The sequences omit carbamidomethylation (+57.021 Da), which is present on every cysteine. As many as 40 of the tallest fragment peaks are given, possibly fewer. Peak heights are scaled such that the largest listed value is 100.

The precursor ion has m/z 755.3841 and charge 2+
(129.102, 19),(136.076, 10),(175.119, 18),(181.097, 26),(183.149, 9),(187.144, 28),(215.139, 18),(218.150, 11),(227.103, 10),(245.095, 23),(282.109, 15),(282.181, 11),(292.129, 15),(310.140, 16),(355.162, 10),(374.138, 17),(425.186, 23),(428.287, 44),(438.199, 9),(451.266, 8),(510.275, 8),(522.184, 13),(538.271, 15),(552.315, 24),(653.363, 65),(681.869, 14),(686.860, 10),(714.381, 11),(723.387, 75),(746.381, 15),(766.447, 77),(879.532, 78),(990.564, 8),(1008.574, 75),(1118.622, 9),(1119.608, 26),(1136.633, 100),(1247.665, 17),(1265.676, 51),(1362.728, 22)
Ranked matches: {"M[Oxidation]PEQELLTTYLR": "99%"}
Mods: oxidation on M1
Mass error: -0.6 ppm
Cleavages seen: 10 of 11
Neutral mass: 1508.754 Da
Assigned peaks:
136.076,immonium Y
175.119,y1
181.097,b2-CH4SO
187.144,internal LT-CO
215.139,internal LT
227.103,internal PE
245.095,b2
310.140,b3-CH4SO
355.162,internal PEQ
374.138,b3
438.199,b4-CH4SO
451.266,y3
552.315,y4
653.363,y5
681.869,y11²⁺
723.387,precursor-CH4SO²⁺
746.381,precursor-H2O²⁺
766.447,y6
879.532,y7
990.564,y8-H2O
1008.574,y8
1118.622,y9-H2O
1119.608,y9-NH3
1136.633,y9
1247.665,y10-H2O
1265.676,y10
1362.728,y11

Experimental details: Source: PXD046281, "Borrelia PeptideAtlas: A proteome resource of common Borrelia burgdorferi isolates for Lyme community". The sample analysed here came from Borreliella burgdorferi. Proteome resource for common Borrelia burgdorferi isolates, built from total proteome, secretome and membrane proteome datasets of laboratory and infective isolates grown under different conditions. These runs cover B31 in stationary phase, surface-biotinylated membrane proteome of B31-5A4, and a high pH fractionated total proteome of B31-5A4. Experimental condition: run type: fraction series; strain: B31-5A4; extract: total proteome, high pH reversed-phase fractionation; fraction: fraction 2.